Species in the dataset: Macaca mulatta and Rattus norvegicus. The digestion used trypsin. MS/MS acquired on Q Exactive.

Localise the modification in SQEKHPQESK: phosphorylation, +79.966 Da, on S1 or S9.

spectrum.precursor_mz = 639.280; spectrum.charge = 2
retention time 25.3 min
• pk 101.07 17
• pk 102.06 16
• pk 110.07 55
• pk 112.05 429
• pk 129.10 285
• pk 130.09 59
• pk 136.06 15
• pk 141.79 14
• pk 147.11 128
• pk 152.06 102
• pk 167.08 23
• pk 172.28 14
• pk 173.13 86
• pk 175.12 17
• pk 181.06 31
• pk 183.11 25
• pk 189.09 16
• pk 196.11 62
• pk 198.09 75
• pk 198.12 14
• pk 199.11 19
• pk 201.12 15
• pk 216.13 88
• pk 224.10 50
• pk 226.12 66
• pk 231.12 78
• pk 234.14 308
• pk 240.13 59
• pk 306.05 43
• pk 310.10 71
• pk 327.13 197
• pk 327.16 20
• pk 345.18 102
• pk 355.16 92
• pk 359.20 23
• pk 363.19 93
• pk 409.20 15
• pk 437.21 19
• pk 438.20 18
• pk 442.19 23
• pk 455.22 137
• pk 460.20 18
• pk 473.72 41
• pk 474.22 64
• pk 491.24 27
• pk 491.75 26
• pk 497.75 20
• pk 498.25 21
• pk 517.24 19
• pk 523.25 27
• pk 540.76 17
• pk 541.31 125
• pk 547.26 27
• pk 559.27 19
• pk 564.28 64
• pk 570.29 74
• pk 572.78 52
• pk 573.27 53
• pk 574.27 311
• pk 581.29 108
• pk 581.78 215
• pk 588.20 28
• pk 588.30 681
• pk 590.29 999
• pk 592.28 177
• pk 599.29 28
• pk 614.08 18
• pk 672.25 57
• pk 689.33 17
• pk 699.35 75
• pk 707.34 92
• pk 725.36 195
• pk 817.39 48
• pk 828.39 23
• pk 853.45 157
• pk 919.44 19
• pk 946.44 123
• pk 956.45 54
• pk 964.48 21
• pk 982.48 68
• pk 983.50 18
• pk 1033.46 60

The site is S1, and the peptide is written S[+79.9663]QEKHPQESK. Looking at y2 at 234.14, y5 at 588.30 and y6 at 725.36, the match is with S1, not with S9.

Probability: 99%
Fragment annotation:
147.11	y1
234.14	y2
363.19	y3
491.24	y4
588.30	y5
725.36	y6
853.45	y7
491.75	y8++
129.10	y1-H2O
130.09	y1-NH3
216.13	y2-H2O
345.18	y3-H2O
474.22	y4-NH3
570.29	y5-H2O
707.34	y6-H2O
964.48	y8-H2O
547.26	y9-NH3++
198.09	b2-H3PO4
327.13	b3-H3PO4
455.22	b4-H3PO4
592.28	b5-H3PO4
672.25	b5-H2O
689.33	b6-H3PO4
817.39	b7-H3PO4
409.20	b7-H3PO4++
946.44	b8-H3PO4
473.72	b8-H3PO4++
517.24	b9-H3PO4++
590.29	p-H3PO4++
198.12	internal PQ-CO
226.12	internal PQ
355.16	internal PQE
442.19	internal PQES
101.07	imm(Q)
102.06	imm(E)
110.07	imm(H)